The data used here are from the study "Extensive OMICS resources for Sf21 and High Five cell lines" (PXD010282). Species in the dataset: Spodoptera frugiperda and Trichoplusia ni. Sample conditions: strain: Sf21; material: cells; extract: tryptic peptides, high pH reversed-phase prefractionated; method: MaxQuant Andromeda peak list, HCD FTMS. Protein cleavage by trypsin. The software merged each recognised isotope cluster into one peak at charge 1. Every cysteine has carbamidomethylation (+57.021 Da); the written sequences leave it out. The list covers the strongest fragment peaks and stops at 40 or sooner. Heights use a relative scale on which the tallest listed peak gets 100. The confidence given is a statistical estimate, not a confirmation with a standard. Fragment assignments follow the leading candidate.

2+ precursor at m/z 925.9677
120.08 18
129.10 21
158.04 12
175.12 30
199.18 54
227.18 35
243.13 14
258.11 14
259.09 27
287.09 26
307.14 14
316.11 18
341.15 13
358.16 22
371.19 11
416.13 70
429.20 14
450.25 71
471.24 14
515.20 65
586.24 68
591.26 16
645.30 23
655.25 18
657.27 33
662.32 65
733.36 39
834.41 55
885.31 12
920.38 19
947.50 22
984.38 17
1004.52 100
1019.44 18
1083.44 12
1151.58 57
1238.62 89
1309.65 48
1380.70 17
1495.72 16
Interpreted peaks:
  175.12 y1 +R
  450.25 y3 +QF
  662.32 y5 +PD
  733.36 y6 +A
  834.41 y7 +T
  947.50 y8 +L
  1004.52 y9 +G
  1151.58 y10 +F
  1238.62 y11 +S
  1309.65 y12 +A
  1380.70 y13 +A
  1495.72 y14 +D
  227.18 b2 +LL
  471.24 b4 +ED
  645.30 y5-NH3
  199.18 a2
  243.13 int(LE)
  258.11 int(DAA)
  316.11 int(EDA)
  341.15 int(PDQ)
  358.16 int(LED)
  429.20 int(LEDA)
  120.08 Imm-F
Rank 1: LLEDAASFGLTAPDQFR, secure
Modifications: none
Precursor error: -0.1 ppm
Intensity explained: 65%
Bonds covered: 13 of 16
Observed mass: 1849.921 Da